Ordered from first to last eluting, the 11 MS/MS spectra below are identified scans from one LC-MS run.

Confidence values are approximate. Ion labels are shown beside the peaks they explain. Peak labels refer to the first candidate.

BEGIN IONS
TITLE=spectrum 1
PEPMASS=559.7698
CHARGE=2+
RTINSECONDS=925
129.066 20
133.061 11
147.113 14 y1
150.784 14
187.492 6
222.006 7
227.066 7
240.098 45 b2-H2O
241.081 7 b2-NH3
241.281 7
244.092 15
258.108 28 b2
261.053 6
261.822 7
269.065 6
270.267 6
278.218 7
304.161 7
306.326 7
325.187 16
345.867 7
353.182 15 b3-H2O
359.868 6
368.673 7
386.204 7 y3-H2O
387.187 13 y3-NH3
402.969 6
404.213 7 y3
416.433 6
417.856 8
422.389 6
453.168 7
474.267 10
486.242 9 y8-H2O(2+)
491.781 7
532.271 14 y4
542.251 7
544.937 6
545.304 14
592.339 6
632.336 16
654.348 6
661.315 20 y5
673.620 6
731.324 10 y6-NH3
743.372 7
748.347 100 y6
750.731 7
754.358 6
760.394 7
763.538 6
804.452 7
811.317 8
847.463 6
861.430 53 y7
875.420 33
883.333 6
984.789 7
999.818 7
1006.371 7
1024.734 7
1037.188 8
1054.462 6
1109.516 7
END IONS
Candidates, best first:
1. EQLSEQQEK (confidence 0.99)
Formula: C45H75N13O20
Neutral mass: 1117.525 Da

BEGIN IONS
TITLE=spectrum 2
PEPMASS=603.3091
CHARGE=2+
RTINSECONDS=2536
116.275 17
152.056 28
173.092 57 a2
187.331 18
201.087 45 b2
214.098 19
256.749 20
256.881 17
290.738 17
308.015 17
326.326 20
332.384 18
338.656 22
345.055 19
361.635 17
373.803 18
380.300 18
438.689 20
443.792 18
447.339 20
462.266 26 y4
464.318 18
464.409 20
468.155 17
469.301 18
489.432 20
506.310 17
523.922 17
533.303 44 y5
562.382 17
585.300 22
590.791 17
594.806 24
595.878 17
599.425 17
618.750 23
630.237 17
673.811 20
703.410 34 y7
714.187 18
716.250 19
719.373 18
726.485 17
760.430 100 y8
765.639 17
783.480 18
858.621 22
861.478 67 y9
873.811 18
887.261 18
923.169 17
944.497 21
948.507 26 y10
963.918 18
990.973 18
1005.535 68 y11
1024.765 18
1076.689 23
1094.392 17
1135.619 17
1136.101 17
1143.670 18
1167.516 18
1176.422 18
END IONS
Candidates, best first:
1. AEGSTGVAALSSR (confidence 0.99)
Formula: C48H84N16O20
Neutral mass: 1204.604 Da

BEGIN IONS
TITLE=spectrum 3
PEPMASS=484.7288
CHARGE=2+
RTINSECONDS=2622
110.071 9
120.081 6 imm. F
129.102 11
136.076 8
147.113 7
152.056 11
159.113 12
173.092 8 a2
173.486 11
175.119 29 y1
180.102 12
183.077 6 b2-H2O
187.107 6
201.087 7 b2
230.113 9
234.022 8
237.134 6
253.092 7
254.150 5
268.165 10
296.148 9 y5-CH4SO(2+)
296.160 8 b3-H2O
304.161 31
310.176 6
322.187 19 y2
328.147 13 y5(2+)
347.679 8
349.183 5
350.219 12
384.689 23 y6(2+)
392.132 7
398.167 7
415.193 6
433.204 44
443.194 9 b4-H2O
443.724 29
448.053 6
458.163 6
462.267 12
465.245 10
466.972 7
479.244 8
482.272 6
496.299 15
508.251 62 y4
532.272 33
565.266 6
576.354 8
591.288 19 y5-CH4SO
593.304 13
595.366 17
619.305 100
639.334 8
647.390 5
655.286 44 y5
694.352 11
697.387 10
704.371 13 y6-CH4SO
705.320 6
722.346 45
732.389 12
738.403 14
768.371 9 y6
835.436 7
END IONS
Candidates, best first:
1. EAIM[Oxidation]GEFR (confidence 0.99)
Formula: C41H65N11O14S
Neutral mass: 967.443 Da

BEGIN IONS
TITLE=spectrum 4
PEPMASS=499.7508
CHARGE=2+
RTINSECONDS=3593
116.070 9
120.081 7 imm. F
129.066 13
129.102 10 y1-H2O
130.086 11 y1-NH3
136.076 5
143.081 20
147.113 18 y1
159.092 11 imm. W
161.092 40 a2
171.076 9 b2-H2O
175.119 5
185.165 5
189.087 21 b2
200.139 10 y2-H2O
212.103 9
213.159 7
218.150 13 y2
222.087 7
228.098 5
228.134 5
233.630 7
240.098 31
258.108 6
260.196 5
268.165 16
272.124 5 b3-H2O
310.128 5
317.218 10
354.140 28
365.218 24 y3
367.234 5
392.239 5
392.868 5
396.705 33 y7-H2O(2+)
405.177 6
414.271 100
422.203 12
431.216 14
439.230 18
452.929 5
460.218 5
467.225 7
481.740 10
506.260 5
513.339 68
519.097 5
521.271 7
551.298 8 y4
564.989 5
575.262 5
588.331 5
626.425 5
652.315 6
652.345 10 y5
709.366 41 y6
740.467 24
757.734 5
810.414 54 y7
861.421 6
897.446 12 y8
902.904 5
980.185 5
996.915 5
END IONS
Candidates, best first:
1. TSTGTWFAK (confidence 0.99)
Formula: C46H67N11O14
Neutral mass: 997.487 Da

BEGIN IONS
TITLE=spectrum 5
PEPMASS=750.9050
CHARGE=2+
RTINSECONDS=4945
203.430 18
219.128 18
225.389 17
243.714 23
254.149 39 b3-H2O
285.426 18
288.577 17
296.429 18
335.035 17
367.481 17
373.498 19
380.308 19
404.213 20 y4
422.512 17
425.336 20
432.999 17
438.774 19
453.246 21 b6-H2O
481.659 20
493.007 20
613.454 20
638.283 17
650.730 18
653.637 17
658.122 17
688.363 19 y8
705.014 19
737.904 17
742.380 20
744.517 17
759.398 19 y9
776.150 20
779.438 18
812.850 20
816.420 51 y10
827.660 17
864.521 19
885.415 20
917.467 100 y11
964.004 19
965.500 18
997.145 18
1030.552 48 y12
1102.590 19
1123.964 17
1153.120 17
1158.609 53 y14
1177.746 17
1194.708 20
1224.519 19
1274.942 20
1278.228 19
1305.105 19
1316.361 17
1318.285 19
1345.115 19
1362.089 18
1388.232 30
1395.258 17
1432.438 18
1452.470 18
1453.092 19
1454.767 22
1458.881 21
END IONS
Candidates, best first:
1. ATVAGALTGAAAAAADAK (confidence 0.90)
Formula: C63H109N19O23
Neutral mass: 1499.795 Da

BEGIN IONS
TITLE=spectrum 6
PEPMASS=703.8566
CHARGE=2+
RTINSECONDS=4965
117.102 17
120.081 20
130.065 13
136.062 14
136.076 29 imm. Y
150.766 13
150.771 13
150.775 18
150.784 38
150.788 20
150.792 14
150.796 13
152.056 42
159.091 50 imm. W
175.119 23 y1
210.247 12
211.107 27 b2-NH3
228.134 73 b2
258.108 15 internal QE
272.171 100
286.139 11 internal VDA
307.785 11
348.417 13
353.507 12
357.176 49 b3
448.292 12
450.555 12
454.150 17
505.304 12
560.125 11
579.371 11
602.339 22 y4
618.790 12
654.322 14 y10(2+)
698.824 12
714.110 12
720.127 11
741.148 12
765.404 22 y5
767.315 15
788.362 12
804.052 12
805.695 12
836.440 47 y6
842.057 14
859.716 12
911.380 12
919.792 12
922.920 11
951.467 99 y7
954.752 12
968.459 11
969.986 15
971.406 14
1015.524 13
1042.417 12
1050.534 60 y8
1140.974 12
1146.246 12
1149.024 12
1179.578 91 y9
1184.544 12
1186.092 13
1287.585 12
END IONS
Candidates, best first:
1. VQEVDAYWLQR (confidence 0.99)
Formula: C64H95N17O19
Neutral mass: 1405.699 Da

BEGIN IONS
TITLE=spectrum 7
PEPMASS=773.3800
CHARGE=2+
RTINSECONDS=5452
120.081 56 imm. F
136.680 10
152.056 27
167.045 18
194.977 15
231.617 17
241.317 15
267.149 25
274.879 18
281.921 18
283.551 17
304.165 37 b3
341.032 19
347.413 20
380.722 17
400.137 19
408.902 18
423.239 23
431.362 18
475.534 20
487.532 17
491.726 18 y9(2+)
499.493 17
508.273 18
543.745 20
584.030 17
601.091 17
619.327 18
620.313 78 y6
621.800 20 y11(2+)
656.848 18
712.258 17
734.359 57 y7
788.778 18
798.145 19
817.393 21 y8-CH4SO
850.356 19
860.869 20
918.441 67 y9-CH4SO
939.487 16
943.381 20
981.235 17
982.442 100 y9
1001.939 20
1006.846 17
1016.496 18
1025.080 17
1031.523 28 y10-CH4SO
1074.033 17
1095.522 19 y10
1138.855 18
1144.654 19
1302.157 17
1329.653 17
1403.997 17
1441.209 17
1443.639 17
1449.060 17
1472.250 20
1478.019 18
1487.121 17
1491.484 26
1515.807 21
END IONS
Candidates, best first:
1. VGFFITM[Oxidation]NPGYAGR (confidence 0.90)
Formula: C71H104N18O19S
Neutral mass: 1544.745 Da

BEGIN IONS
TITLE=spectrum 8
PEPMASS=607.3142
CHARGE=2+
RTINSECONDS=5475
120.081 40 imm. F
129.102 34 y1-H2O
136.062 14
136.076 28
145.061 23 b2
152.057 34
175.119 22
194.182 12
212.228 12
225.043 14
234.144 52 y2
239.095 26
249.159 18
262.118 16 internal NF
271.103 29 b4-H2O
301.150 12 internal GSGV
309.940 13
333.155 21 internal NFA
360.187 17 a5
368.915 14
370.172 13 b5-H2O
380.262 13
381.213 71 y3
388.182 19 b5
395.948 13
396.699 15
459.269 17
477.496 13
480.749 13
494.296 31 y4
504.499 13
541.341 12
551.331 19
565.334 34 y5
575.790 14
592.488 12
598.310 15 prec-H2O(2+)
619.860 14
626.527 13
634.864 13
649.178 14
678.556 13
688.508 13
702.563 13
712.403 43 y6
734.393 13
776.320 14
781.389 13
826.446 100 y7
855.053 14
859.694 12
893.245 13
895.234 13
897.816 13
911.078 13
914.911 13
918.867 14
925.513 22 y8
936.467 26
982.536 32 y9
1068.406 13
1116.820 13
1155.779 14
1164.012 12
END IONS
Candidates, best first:
1. SGSGVNFALFSK (confidence 0.99)
Formula: C55H84N14O17
Neutral mass: 1212.614 Da

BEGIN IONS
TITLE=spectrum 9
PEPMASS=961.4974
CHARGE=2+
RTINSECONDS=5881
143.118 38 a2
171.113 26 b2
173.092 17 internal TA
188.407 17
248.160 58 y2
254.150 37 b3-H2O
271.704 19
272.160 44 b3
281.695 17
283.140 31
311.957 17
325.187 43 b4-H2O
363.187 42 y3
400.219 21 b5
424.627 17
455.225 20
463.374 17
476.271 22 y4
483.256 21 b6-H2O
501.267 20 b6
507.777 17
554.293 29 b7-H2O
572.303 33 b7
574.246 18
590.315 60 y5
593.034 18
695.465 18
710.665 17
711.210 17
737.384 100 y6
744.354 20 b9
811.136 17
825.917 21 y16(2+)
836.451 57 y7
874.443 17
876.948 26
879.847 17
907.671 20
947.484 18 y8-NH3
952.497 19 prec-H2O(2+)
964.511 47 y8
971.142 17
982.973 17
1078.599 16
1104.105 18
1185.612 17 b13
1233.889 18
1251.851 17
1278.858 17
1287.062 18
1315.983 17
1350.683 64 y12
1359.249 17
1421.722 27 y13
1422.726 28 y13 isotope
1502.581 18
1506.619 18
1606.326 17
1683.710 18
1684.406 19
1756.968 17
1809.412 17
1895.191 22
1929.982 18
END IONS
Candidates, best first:
1. AVTAGTAGDTLQVFNLDTK (confidence 0.99)
Formula: C83H136N22O30
Neutral mass: 1920.980 Da

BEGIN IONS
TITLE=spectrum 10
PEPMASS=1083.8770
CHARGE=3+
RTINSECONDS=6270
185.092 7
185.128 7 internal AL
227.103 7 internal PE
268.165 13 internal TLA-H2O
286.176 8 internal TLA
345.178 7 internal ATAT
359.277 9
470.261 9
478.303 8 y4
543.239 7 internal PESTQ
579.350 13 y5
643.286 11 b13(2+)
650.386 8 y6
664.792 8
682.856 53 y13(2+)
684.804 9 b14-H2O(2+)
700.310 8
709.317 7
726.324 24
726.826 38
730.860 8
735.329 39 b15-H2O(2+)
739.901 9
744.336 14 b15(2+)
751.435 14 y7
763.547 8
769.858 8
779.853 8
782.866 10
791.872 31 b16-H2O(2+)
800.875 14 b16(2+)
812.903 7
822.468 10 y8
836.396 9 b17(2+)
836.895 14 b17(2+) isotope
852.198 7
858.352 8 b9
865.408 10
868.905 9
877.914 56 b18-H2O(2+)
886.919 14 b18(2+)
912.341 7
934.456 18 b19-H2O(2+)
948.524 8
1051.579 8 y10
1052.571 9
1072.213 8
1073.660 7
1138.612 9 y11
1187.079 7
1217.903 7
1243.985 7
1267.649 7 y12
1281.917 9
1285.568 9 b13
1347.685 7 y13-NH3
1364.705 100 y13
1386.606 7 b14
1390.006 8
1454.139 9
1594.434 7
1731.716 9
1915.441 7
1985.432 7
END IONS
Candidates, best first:
1. AALDEDAGDRGDVTTLATIPESTQATATFLAK (confidence 0.99)
Formula: C138H225N37O53
Neutral mass: 3248.609 Da

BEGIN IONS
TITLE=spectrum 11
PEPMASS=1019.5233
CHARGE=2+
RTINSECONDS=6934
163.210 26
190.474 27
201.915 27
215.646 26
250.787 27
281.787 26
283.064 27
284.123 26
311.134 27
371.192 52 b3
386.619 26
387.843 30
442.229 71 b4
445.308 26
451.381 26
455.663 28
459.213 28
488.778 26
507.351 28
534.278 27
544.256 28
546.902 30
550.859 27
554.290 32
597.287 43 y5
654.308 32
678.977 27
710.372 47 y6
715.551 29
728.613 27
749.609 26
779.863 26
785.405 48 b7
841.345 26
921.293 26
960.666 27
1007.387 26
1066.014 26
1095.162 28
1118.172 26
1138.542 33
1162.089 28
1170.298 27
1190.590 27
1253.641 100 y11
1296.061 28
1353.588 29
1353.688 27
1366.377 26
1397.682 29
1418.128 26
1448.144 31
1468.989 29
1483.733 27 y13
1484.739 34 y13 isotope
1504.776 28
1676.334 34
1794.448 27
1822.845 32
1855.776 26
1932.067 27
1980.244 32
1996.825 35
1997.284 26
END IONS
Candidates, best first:
1. LEQALTEPGEFLLTDFSK (confidence 0.90)
Formula: C93H144N20O31
Neutral mass: 2037.032 Da

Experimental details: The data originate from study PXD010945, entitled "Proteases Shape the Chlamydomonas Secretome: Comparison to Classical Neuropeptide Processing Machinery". The biological source of the sample is Chlamydomonas reinhardtii. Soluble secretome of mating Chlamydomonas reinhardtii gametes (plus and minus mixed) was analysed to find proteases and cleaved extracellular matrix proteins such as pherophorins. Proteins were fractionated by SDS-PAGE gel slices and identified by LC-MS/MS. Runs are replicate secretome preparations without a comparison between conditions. Recorded for this sample: material: soluble secretome of mating gametes; extract: SDS-PAGE gel slice, tryptic digest. Proteolytic enzyme: trypsin. These spectra were measured on Orbitrap Fusion.